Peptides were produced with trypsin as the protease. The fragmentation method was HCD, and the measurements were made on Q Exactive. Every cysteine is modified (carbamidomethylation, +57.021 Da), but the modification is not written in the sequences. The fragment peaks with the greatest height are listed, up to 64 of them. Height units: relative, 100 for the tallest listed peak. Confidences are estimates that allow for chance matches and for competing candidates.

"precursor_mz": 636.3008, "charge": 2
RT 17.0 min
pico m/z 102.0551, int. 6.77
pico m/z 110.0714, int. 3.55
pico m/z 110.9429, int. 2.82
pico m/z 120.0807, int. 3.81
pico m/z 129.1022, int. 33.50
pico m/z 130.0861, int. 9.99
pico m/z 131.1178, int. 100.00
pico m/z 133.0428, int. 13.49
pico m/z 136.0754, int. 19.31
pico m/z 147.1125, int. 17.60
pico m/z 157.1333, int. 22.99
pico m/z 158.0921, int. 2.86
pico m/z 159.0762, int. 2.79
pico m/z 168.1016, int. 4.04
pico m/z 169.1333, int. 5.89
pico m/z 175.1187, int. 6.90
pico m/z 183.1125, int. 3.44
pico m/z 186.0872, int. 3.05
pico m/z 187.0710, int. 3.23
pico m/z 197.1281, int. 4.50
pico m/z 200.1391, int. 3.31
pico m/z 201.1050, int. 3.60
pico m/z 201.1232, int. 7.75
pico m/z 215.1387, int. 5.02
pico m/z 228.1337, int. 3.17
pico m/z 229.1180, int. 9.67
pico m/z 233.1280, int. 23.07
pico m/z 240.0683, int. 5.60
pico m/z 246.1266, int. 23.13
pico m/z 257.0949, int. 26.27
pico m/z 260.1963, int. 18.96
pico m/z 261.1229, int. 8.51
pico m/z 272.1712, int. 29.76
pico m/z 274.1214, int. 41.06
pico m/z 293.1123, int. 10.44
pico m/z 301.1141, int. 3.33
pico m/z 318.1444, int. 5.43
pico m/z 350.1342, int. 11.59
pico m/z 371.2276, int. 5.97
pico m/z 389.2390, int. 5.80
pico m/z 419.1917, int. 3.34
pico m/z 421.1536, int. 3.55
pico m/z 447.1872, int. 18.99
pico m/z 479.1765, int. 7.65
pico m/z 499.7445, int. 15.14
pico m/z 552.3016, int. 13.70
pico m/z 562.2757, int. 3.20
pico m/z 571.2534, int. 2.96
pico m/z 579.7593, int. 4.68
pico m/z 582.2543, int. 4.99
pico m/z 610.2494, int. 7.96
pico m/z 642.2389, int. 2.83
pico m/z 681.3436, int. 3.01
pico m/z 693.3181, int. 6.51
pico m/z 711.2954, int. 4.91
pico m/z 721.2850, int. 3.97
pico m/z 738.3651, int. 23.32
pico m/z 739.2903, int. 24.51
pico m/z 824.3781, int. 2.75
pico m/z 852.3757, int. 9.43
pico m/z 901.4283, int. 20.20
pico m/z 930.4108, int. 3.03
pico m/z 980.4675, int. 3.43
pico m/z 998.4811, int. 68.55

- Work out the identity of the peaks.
  y(8) at 998.4811; b(2) at 274.1214; y(1)-H2O at 129.1022; internal PYGEYE at 739.2903; y(6) at 738.3651; a(2) at 246.1266; y(7) at 901.4283; immonium Y at 136.0754; internal PYGE at 447.1872; y(2) at 260.1963; y(1) at 147.1125; y(8)++ at 499.7445; y(4) at 552.3016; immonium C(cam) at 133.0428; internal YGE at 350.1342; y(1)-NH3 at 130.0861; internal PYGEY at 610.2494; internal GEYE at 479.1765; immonium E at 102.0551; y(3)-H2O at 371.2276; y(3) at 389.2390; internal PYG at 318.1444; y(9)++ at 579.7593; internal CPY at 421.1536; y(8)-H2O at 980.4675; y(5) at 681.3436

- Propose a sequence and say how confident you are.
  - ICPYGEYEIK, secure

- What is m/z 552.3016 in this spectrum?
  mz=552.3016; ion=y(4); description=the last 4 residues (YEIK), charge 1+